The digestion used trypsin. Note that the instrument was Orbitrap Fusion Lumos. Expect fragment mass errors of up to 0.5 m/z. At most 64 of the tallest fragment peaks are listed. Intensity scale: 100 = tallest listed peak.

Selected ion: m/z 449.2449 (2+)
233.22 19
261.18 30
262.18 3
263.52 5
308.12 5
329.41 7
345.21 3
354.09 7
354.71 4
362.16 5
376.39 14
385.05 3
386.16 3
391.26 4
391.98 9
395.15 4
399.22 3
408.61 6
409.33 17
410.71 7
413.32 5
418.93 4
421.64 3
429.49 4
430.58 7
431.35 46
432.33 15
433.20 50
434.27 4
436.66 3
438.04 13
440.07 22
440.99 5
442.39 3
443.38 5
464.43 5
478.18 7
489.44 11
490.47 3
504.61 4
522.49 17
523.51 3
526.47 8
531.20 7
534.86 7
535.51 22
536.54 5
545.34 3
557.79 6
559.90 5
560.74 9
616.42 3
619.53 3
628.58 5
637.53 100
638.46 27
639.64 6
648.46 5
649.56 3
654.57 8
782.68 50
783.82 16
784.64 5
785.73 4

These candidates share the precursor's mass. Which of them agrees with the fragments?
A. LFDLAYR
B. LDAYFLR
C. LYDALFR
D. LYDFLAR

The answer is A, LFDLAYR. The counts of b and y ions that match are 8 for A, 1 for B, 2 for C and 2 for D.

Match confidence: 0.98
Identified fragments:
637.53,y(5)+
261.18,b(2)+
638.46,y(5)+ M+1
233.22,a(2)+
522.49,y(4)+
409.33,y(3)+
376.39,b(3)+
489.44,b(4)+
523.51,y(4)+ M+1
619.53,y(5)-H2O+
490.47,b(4)+ M+1